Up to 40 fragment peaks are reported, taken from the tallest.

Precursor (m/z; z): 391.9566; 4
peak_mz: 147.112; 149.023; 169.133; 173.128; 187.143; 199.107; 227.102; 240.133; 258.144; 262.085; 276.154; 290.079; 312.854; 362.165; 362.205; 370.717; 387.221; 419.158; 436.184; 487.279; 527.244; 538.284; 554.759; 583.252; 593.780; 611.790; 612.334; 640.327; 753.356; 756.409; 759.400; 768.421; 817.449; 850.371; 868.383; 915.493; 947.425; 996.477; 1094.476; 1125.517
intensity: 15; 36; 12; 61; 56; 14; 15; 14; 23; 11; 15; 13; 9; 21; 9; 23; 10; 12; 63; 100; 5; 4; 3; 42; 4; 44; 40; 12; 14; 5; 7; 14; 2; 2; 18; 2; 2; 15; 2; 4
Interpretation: TLKPEKDGLFC[+57.0215]EK
Estimated probability: 0.99
Elemental formula: C69H113N17O22S
Monoisotopic mass: 1563.7967 Da
Precursor mass error: +0.4 ppm
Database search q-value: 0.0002
Protein: DNA-directed RNA polymerase subunit beta' (rpoC, A0QS66)
Order not shown by the fragments: T1-K3, G8-L9
Fragment assignments: y1 = 147.112, a2 = 187.143, PE-CO internal = 199.107, PE internal = 227.102, y2-H2O = 258.144, C[+57.0215]E-CO internal = 262.085, y2 = 276.154, C[+57.0215]E internal = 290.079, y3-NH3 = 419.158, y3 = 436.184, PEKDG internal = 527.244, y4 = 583.252, y10++ = 611.790, PEKDGL internal = 640.327, y6 = 753.356, y7-H2O = 850.371, y7 = 868.383, y8 = 996.477, y9 = 1125.517

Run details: The sample derives from Mycolicibacterium smegmatis. Recorded for this sample: material: cells; genotype: CarD-FLAG; treatment: anhydrotetracycline induction; dose: 1 ng/mL anhydrotetracycline; time: exponential phase (6 h); medium: Middlebrook 7H9 with 0.2% glycerol and 0.05% Tween 80; extract: anti-FLAG immunoprecipitation eluate. The proteins had been digested by trypsin. Data were collected with HCD fragmentation on Orbitrap Fusion Lumos.